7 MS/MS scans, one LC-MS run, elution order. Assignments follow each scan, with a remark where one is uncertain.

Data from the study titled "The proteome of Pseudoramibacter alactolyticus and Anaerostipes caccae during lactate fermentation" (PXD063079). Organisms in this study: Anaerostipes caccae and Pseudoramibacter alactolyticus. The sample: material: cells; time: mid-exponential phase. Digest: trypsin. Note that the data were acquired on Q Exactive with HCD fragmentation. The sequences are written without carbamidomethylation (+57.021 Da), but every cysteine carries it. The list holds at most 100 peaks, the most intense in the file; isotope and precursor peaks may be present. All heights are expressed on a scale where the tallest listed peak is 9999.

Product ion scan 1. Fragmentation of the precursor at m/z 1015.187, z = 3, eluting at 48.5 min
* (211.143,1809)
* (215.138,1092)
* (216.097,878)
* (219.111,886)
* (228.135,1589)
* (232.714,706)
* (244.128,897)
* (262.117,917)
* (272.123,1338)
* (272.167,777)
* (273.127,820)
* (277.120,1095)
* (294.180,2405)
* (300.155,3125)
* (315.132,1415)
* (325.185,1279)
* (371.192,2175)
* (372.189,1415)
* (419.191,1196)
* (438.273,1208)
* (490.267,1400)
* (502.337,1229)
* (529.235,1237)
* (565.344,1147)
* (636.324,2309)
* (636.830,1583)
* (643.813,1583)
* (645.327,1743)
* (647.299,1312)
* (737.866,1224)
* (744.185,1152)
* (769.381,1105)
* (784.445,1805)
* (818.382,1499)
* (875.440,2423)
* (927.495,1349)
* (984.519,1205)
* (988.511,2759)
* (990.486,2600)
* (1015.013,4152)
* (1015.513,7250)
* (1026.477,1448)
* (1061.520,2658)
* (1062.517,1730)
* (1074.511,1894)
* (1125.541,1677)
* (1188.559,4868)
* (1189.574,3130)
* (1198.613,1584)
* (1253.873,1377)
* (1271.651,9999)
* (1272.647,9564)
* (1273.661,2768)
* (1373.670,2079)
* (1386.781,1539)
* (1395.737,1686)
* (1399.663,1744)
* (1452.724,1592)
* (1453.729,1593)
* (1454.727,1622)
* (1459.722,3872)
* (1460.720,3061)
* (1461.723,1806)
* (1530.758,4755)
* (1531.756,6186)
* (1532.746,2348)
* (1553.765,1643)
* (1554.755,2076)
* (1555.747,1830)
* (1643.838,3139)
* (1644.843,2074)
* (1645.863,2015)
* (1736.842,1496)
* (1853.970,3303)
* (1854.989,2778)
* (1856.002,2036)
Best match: VAEAFEGEQLNPLIASTPLADEEDGKAVK picked at isotope +2 (prob. 90%)
Fragment matches:
502.337: y(5)
875.440: y(8)
990.486: y(9)
1061.520: y(10)
1271.651: y(12)
636.324: y(12)^2
1459.722: y(14)
1530.758: y(15)
1643.838: y(16)
1853.970: y(18)
927.495: y(18)^2
984.519: y(19)^2
300.155: b(3)
371.192: b(4)
647.299: b(6)
1074.511: b(10)
1188.559: b(11)
211.143: internal PL
219.111: internal AF
228.135: internal LN
272.123: internal AEA
277.120: internal FE
315.132: internal GEQ
325.185: internal LNP
372.189: internal DGKA
419.191: internal AEAF
438.273: internal LNPL
636.830: y(12)^2 M+1
1062.517: y(10) M+1
1272.647: y(12) M+1
1273.661: y(12) M+2
1460.720: y(14) M+1
1461.723: y(14) M+2
1531.756: y(15) M+1
1532.746: y(15) M+2
1644.843: y(16) M+1
1854.989: y(18) M+1
1856.002: y(18) M+2

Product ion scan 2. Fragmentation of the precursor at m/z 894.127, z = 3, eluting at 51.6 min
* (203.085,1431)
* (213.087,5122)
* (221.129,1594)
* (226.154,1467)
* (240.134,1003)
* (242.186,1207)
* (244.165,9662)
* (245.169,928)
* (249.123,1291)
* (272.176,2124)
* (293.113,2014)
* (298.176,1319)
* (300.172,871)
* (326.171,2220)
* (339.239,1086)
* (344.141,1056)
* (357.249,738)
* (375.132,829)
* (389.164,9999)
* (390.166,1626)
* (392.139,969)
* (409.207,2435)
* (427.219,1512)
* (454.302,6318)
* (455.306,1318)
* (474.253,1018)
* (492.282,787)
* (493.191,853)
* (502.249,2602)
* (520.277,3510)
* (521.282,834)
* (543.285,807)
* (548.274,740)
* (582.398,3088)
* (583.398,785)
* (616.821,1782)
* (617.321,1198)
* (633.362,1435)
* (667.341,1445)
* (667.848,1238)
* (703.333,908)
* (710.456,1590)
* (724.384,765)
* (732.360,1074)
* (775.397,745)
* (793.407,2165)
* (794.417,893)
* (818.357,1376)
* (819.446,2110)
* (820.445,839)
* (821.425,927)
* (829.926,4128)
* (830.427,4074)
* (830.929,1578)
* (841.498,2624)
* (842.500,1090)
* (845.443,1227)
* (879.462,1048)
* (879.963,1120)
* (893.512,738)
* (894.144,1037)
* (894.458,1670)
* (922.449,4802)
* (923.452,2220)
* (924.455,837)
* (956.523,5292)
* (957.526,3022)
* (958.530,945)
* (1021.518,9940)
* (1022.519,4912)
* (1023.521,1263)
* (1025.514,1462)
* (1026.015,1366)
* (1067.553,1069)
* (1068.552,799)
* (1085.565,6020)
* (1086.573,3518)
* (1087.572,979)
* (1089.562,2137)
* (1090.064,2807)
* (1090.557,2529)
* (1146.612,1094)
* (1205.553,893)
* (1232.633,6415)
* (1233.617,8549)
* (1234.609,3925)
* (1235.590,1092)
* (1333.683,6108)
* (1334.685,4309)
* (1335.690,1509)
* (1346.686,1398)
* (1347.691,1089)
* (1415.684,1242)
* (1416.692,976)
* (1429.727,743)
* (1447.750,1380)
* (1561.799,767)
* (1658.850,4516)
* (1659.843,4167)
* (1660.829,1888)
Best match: AMWIKYEVPDITFEDMQKPLPK picked at isotope +1 (prob. 99%)
Fragment matches:
244.165: y(2)
357.249: y(3)
454.302: y(4)
582.398: y(5)
710.456: y(6)
841.498: y(7)
956.523: y(8)
1085.565: y(9)
543.285: y(9)^2
1232.633: y(10)
616.821: y(10)^2
1333.683: y(11)
667.341: y(11)^2
1561.799: y(13)
1658.850: y(14)
829.926: y(14)^2
879.462: y(15)^2
1025.514: y(17)^2
1089.562: y(18)^2
203.085: b(2)
389.164: b(3)
502.249: b(4)
793.407: b(6)
922.449: b(7)
1021.518: b(8)
1346.686: b(11)
226.154: y(2)-18
339.239: y(3)-18
1067.553: y(9)-18
775.397: b(6)-18
1429.727: b(12)-18
474.253: a(4)
894.458: a(7)
213.087: internal PD
221.129: internal TF-28
242.186: internal IK
249.123: internal TF
272.176: internal WI-28
293.113: internal YE
300.172: internal WI
326.171: internal EVP
375.132: internal DMQ
427.219: internal PDIT
493.191: internal TFED
520.277: internal KYEV
703.333: internal PDITFE
245.169: y(2) M+1
390.166: b(3) M+1
455.306: y(4) M+1
521.282: internal KYEV M+1
583.398: y(5) M+1
617.321: y(10)^2 M+1
667.848: y(11)^2 M+1
794.417: b(6) M+1
830.427: y(14)^2 M+1
830.929: y(14)^2 M+2
842.500: y(7) M+1
879.963: y(15)^2 M+1
923.452: b(7) M+1
924.455: b(7) M+2
957.526: y(8) M+1
958.530: y(8) M+2
1022.519: b(8) M+1
1023.521: b(8) M+2
1026.015: y(17)^2 M+1
1068.552: y(9)-18 M+1
1086.573: y(9) M+1
1087.572: y(9) M+2
1090.064: y(18)^2 M+1
1090.557: y(18)^2 M+2
1334.685: y(11) M+1
1335.690: y(11) M+2
1347.691: b(11) M+1
1659.843: y(14) M+1

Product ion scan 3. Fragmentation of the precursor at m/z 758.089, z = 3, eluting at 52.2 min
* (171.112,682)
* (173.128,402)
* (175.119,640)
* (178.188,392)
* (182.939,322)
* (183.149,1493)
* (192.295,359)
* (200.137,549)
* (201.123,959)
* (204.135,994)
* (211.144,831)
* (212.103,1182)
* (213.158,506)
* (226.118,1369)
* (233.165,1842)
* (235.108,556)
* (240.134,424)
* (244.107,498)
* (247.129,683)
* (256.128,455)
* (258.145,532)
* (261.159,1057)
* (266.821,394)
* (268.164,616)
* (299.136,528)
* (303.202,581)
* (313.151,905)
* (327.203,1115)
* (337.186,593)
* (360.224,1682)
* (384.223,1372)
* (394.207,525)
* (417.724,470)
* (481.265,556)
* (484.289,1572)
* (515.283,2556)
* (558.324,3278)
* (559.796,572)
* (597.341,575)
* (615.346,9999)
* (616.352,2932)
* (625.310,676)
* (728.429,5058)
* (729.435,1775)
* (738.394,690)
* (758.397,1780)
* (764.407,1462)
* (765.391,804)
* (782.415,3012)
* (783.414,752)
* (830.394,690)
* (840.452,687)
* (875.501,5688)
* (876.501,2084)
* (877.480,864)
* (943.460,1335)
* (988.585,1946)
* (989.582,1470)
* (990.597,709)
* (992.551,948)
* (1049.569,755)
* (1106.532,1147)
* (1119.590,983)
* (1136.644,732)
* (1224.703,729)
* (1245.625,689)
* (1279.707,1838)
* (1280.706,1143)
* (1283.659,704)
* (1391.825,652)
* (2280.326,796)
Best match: AGIKNPNSPIGSFLFLGPTGVGK picked at isotope +1 (prob. 99%)
Fragment matches:
204.135: y(2)
303.202: y(3)
360.224: y(4)
558.324: y(6)
615.346: y(7)
728.429: y(8)
875.501: y(9)
988.585: y(10)
1279.707: y(13)
484.289: b(5)
782.415: b(8)
992.551: b(10)
1049.569: b(11)
1283.659: b(13)
597.341: y(7)-18
764.407: b(8)-18
765.391: b(8)-17
1119.590: b(12)-17
559.796: b(12)-18^2
171.112: internal GI
183.149: internal PI-28
211.144: internal PI
212.103: internal NP
233.165: internal FL-28
235.108: internal SF
240.134: internal IGS-18
256.128: internal GPT
258.145: internal IGS
261.159: internal FL
268.164: internal PIG
299.136: internal PNS
313.151: internal GPTG
616.352: y(7) M+1
729.435: y(8) M+1
783.414: b(8) M+1
876.501: y(9) M+1
989.582: y(10) M+1
1280.706: y(13) M+1

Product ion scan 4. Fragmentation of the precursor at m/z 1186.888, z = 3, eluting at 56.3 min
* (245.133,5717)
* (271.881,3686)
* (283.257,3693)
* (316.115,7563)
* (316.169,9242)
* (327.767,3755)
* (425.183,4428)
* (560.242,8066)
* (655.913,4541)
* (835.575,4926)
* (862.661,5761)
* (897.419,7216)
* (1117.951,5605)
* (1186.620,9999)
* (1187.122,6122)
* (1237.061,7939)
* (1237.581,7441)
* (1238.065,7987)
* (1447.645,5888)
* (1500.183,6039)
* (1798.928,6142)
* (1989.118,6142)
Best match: MLAEDPDITVPILGHSCFNGAFTSSPYQGMSSK picked at isotope +1 (prob. 50%); MLAEDPDITVPILGHSCFN[+0.9840]GAFTSSPYQGMSSK (prob. 10%)
Deamidation and a 13C precursor both add about 1 Da.
Fragment matches, assuming the first:
897.419: y(8)
1447.645: y(14)
1237.061: y(23)^2
245.133: b(2)
316.169: b(3)
560.242: b(5)
316.115: internal AED

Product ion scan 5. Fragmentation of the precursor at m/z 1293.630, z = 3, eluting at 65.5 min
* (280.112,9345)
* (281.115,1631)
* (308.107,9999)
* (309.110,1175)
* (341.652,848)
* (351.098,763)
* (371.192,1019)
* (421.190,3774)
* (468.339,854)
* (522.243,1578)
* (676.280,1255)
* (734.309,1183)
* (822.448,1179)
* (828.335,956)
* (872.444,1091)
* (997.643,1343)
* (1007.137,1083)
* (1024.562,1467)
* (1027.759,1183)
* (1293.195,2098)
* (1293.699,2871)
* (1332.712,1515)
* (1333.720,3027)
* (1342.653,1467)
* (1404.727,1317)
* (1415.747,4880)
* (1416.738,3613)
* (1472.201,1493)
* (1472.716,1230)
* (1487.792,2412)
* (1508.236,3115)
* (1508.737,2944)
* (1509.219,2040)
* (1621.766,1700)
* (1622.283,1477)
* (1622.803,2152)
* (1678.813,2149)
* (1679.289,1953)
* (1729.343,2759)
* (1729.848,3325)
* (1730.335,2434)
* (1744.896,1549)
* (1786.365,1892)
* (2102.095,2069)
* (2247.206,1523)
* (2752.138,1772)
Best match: CFITN[+0.9840]GGIADFYCITALTDKEAPGTHGMSIFLVEK picked at isotope +1 (prob. 45%); CFITNGGIADFYCITALTDKEAPGTHGMSIFLVEK picked at isotope +2 (prob. 10%)
Deamidation and a 13C precursor both add about 1 Da.
Fragment matches, assuming the first:
1415.747: y(13)
872.444: y(16)^2
1472.201: y(26)^2
1678.813: y(31)^2
1729.343: y(32)^2
308.107: b(2)
421.190: b(3)
522.243: b(4)
676.280: b(6)-18
280.112: a(2)
281.115: a(2) M+1
309.110: b(2) M+1
1416.738: y(13) M+1
1472.716: y(26)^2 M+1
1729.848: y(32)^2 M+1
1730.335: y(32)^2 M+2

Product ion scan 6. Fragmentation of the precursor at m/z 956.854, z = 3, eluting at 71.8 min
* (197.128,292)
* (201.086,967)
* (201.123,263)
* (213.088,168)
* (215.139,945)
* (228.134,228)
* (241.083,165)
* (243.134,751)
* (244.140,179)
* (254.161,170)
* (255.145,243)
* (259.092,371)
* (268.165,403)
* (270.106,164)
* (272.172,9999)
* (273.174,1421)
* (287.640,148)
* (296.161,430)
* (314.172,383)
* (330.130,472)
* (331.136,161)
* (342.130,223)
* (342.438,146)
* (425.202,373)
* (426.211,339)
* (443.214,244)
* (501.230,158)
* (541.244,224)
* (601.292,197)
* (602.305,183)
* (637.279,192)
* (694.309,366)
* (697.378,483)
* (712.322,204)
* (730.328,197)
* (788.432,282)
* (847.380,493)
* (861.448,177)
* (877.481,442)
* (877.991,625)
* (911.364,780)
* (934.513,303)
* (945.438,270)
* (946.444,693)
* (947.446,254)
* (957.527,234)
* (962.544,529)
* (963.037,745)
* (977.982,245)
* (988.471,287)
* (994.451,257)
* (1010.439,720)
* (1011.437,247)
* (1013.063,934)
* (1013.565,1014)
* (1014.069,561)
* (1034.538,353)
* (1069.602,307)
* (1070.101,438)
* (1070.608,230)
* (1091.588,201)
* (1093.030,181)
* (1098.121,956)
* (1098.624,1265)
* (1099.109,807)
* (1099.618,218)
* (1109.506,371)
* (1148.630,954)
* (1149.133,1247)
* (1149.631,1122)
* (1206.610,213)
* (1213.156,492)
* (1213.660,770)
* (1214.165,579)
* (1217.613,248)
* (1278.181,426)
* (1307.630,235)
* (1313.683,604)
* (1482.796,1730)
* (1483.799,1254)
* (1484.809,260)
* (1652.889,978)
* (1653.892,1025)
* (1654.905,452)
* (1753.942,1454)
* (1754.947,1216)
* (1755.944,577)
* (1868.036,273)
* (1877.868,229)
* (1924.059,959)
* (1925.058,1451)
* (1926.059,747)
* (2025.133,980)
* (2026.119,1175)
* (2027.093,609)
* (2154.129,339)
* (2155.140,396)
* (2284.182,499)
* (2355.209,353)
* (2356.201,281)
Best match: ELAEETGLTGLPLTLIGVFSEPGRDPR picked at isotope +1 (prob. 90%)
Fragment matches:
272.172: y(2)
697.378: y(6)
1753.942: y(16)
877.481: y(16)^2
1924.059: y(18)
962.544: y(18)^2
2025.133: y(19)
1013.063: y(19)^2
1069.602: y(20)^2
1098.121: y(21)^2
1148.630: y(22)^2
1213.156: y(23)^2
243.134: b(2)
314.172: b(3)
443.214: b(4)
730.328: b(7)
254.161: y(2)-18
255.145: y(2)-17
296.161: b(3)-18
425.202: b(4)-18
712.322: b(7)-18
215.139: a(2)
201.086: internal AE
213.088: internal DP
241.083: internal EE-18
259.092: internal EE
268.165: internal GLP
330.130: internal AEE
426.211: internal PGRD
273.174: y(2) M+1
331.136: internal AEE M+1
877.991: y(16)^2 M+1
963.037: y(18)^2 M+1
1013.565: y(19)^2 M+1
1014.069: y(19)^2 M+2
1070.101: y(20)^2 M+1
1070.608: y(20)^2 M+2
1098.624: y(21)^2 M+1
1149.133: y(22)^2 M+1
1149.631: y(22)^2 M+2
1213.660: y(23)^2 M+1
1214.165: y(23)^2 M+2
1754.947: y(16) M+1
1755.944: y(16) M+2
1925.058: y(18) M+1
1926.059: y(18) M+2

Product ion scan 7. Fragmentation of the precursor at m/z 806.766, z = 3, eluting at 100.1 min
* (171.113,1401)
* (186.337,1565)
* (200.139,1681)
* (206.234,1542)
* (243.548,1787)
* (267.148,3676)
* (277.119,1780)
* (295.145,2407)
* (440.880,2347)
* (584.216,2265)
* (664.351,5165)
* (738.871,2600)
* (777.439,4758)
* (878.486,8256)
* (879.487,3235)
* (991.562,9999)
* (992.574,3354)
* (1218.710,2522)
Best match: FFESLYELGINILTISTSEIK picked at isotope +1 (prob. 85%)
Fragment matches:
664.351: y(6)
777.439: y(7)
878.486: y(8)
991.562: y(9)
1218.710: y(11)
295.145: b(2)
267.148: a(2)
171.113: internal LG
277.119: internal FE
879.487: y(8) M+1